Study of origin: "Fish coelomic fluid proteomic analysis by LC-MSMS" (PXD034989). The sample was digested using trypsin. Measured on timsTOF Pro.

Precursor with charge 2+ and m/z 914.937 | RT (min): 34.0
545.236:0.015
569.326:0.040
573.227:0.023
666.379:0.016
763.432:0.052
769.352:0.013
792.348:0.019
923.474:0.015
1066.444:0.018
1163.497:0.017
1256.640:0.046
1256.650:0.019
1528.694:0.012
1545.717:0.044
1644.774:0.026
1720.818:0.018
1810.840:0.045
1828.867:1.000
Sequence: SPVC(+57.02)EPVHC(+57.02)PPPPEVK
Probability correct: 0.99
Alternative assignments: nothing close
Mods: carbamidomethylation on C4 and carbamidomethylation on C9 | Elemental formula: C80H125N21O24S2 | Bond coverage: 9 of 15 | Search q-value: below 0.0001 | Precursor neutral mass: 1827.859 Da
What each peak is:
ion	m/z
y5	569.326
y6	666.379
y7	763.432
y8	923.474
y11	1256.650
y13	1545.717
y14	1644.774
b5	573.227
b7	769.352
b9	1066.444
b10	1163.497
b14²⁺	792.348
y13-NH3	1528.694
a5	545.236
prec	1828.867